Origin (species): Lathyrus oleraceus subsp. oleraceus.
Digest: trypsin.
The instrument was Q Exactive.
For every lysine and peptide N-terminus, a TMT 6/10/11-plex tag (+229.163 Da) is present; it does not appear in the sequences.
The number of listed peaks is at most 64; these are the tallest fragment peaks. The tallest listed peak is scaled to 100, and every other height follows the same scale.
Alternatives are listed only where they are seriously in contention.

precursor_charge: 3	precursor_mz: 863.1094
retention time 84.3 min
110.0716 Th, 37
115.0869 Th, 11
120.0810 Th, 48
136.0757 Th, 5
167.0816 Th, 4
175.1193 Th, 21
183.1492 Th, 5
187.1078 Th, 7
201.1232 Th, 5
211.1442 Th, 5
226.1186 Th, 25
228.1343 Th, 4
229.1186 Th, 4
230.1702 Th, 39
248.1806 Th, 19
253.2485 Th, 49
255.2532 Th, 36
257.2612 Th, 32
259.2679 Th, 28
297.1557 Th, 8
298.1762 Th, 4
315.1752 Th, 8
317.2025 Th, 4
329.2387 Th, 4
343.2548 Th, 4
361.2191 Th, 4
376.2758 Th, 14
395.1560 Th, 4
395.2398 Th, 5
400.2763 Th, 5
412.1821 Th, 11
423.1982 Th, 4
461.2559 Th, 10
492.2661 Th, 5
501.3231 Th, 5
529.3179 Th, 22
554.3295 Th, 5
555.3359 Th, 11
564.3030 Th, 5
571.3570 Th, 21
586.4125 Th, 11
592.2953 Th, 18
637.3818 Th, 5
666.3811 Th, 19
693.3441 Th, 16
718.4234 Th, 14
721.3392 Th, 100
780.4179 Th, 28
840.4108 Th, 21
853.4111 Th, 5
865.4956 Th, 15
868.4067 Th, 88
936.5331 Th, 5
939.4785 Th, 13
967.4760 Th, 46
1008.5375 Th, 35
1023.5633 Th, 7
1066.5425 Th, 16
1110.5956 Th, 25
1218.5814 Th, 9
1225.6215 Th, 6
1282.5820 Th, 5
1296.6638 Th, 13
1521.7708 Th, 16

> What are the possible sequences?
1) SGSMEFVVPQADSSAFFPISVR (prob. 99%)

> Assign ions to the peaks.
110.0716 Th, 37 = ?
115.0869 Th, 11 = ?
120.0810 Th, 48 = immonium F
136.0757 Th, 5 = ?
167.0816 Th, 4 = ?
175.1193 Th, 21 = y1
183.1492 Th, 5 = internal PI-CO
187.1078 Th, 7 = internal SV
201.1232 Th, 5 = internal IS
211.1442 Th, 5 = internal PI
226.1186 Th, 25 = internal PQ
228.1343 Th, 4 = ?
229.1186 Th, 4 = ?
230.1702 Th, 39 = intact tag
248.1806 Th, 19 = ?
253.2485 Th, 49 = ?
255.2532 Th, 36 = ?
257.2612 Th, 32 = ?
259.2679 Th, 28 = ?
297.1557 Th, 8 = internal PQA
298.1762 Th, 4 = internal PIS
315.1752 Th, 8 = ?
317.2025 Th, 4 = b1
329.2387 Th, 4 = ?
343.2548 Th, 4 = ?
361.2191 Th, 4 = y3
376.2758 Th, 14 = ?
395.1560 Th, 4 = ?
395.2398 Th, 5 = ?
400.2763 Th, 5 = ?
412.1821 Th, 11 = internal PQAD
423.1982 Th, 4 = ?
461.2559 Th, 10 = b3
492.2661 Th, 5 = ?
501.3231 Th, 5 = ?
529.3179 Th, 22 = ?
554.3295 Th, 5 = y5-NH3
555.3359 Th, 11 = ?
564.3030 Th, 5 = a4
571.3570 Th, 21 = y5
586.4125 Th, 11 = ?
592.2953 Th, 18 = b4
637.3818 Th, 5 = ?
666.3811 Th, 19 = ?
693.3441 Th, 16 = a5
718.4234 Th, 14 = y6
721.3392 Th, 100 = b5
780.4179 Th, 28 = ?
840.4108 Th, 21 = a6
853.4111 Th, 5 = ?
865.4956 Th, 15 = y7
868.4067 Th, 88 = b6
936.5331 Th, 5 = y8
939.4785 Th, 13 = a7
967.4760 Th, 46 = b7
1008.5375 Th, 35 = ?
1023.5633 Th, 7 = y9
1066.5425 Th, 16 = b8
1110.5956 Th, 25 = y10
1218.5814 Th, 9 = ?
1225.6215 Th, 6 = y11
1282.5820 Th, 5 = ?
1296.6638 Th, 13 = y12
1521.7708 Th, 16 = y14